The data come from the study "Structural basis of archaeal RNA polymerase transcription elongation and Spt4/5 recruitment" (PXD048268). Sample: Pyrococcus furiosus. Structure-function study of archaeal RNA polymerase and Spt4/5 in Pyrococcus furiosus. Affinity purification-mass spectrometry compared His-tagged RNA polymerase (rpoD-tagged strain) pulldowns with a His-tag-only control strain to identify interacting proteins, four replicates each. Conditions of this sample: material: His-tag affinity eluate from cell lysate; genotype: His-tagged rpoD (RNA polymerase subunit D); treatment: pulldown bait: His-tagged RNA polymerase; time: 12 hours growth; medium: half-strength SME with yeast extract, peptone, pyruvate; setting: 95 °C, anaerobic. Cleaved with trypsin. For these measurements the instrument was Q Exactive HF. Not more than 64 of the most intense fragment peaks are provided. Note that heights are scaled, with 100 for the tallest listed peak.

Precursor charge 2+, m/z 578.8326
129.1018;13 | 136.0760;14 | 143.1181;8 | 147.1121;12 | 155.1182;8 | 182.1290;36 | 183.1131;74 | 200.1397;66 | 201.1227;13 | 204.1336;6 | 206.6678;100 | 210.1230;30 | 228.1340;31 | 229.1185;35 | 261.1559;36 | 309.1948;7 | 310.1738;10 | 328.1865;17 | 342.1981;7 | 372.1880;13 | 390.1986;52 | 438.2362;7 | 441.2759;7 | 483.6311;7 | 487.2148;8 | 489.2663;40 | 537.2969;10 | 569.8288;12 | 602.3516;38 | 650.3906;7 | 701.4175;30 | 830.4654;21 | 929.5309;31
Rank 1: QVVEVLVEGGK (99%)
Modifications: none | Monoisotopic mass: 1155.6499 Da | Precursor error: +0.6 ppm | Bonds covered: 9 of 10 | Protein match: Large ribosomal subunit protein uL11 (rpl11, Q8TZK0) | Protein positions: 4-14 | Species: Pyrococcus furiosus
Assignments:
ion	m/z
y1-H2O	129.1018
y1	147.1121
a2	200.1397
VE-CO internal	201.1227
y2	204.1336
b2-H2O	210.1230
b2	228.1340
VE internal	229.1185
y3	261.1559
b3-H2O	309.1948
b3-NH3	310.1738
VVE internal	328.1865
y4-H2O	372.1880
y4	390.1986
b4-H2O	438.2362
y5	489.2663
p-H2O++	569.8288
y6	602.3516
b6-H2O	650.3906
y7	701.4175
y8	830.4654
y9	929.5309